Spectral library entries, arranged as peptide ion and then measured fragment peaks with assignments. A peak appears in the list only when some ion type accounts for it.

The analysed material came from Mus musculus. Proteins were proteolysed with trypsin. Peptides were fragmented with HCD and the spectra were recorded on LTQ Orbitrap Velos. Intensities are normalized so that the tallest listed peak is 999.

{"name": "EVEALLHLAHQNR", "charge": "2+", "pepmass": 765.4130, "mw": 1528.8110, "Mz": [102.055, 110.072, 175.119, 201.086, 201.123, 211.108, 229.118, 251.150, 340.148, 358.162, 411.188, 429.197, 438.233, 542.278, 554.280, 586.837, 625.314, 738.401, 756.411, 792.424, 875.457, 988.540], "ab": [97, 704, 257, 123, 395, 139, 97, 95, 285, 125, 215, 134, 323, 95, 272, 270, 702, 550, 113, 121, 999, 438], "assignment": ["a1", "Imm-H", "y1", "internal EA", "a2", "b2-H2O", "b2", "internal LH", "b3-H2O", "b3", "b4-H2O", "b4", "y7²⁺", "b5", "y4", "y10²⁺", "y5", "y6", "precursor-H2O²⁺", "b7", "y7", "y8"]}
Estimated confidence: firm